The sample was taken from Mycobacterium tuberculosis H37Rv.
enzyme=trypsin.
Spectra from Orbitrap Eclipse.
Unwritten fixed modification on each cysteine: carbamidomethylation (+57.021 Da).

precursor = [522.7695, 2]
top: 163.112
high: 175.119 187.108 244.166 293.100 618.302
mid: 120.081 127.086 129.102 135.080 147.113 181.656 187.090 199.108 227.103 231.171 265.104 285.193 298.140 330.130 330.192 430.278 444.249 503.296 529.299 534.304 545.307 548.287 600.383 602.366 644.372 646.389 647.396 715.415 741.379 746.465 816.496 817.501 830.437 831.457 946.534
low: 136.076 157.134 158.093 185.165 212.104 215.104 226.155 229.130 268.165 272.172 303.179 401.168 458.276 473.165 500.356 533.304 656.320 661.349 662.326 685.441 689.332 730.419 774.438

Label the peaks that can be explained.
175.12 is y1+; 430.28 is y4+; 545.31 is y5+; 644.37 is y6+; 715.42 is y7+; 830.44 is y8+; 215.10 is b2+; 330.13 is b3+; 401.17 is b4+; 158.09 is y1-NH3+; 187.11 is a2+

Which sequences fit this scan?
DVDAVDAALR (0.99)
Likely interfering peptide: PEAVIVSTAR [z=2] - 227.10 is b2+; 298.14 is b3+; 533.30 is y5+; 646.39 is y6+; 816.50 is y8+